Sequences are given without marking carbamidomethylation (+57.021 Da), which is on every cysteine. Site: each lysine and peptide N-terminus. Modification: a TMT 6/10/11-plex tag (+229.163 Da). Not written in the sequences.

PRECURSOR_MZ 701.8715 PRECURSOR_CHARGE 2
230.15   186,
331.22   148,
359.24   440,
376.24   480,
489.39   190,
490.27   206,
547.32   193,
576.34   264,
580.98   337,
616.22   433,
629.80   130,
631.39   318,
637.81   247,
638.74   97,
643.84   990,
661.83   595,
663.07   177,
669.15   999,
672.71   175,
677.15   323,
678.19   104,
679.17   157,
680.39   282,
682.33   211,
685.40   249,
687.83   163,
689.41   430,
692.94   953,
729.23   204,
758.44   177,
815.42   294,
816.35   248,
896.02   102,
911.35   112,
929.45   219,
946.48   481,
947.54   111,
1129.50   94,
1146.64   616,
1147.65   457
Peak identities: precursor-H2O++ 692.94, y7-H3PO4 946.48, y1 376.24, b1 359.24, b4-H3PO4 616.22, y4 689.41, y6-H3PO4 815.42, y3 576.34, b7-H3PO4 929.45, b2 490.27, b5-H3PO4 729.23, b3 547.32, y2 489.39, y5-H3PO4 758.44, a1 331.22, y7-H3PO4 isotope 947.54
Ranking:
1. EMGS[Phospho]LSIK 0.98
Precursor mass error: -4.3 ppm
Share of listed intensity explained: 41%
Protein: Serine/threonine-protein kinase 10 (STK10, O94804)
Organism: Homo sapiens
Observed mass: 1401.728 Da
Order not shown by the fragments: none

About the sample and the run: This sample is of Homo sapiens origin. The sample: strain: HEK293T; material: cells; extract: phosphopeptide enrichment (Fe-NTA); fraction: 6. enzyme=trypsin. MS/MS on Orbitrap Fusion Lumos, fragmentation by CID. Fragments were measured at unit resolution, so match them within 0.5 m/z.